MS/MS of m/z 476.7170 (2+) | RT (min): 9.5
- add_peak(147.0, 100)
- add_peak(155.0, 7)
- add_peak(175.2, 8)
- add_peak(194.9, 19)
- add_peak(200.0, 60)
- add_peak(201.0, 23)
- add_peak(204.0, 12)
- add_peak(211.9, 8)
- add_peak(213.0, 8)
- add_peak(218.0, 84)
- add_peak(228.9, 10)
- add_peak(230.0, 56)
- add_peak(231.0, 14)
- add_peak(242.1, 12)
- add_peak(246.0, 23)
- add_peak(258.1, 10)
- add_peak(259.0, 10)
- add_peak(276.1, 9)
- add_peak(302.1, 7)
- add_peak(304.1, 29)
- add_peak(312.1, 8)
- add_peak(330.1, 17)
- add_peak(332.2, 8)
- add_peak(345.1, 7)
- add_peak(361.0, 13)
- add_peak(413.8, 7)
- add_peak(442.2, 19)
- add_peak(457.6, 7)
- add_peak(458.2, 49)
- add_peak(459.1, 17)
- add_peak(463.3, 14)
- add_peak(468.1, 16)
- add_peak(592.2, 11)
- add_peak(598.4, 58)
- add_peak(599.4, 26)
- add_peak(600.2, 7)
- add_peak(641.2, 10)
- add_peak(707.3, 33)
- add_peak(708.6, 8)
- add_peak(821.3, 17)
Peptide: MNDEMKGK (99%)
Precursor mass error: +4.3 ppm
Cleavages seen: 7 of 7
Measured neutral mass: 951.419 Da
Residues the ladder does not order: none
Ion assignments: 147.0 = y1+; 204.0 = y2+; 218.0 = a2+; 228.9 = b2-NH3+; 246.0 = b2+; 332.2 = y3+; 345.1 = y6-H2O++; 361.0 = b3+; 463.3 = y4+; 592.2 = y5+; 707.3 = y6+; 821.3 = y7+

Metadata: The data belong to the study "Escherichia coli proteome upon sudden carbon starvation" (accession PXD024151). Species of origin: Escherichia coli. Sample conditions: material: cells. For digestion, trypsin was used. Fragmentation by CID; spectra measured on LTQ Orbitrap Elite. Fragment masses are of low resolution, good to about 0.5 m/z.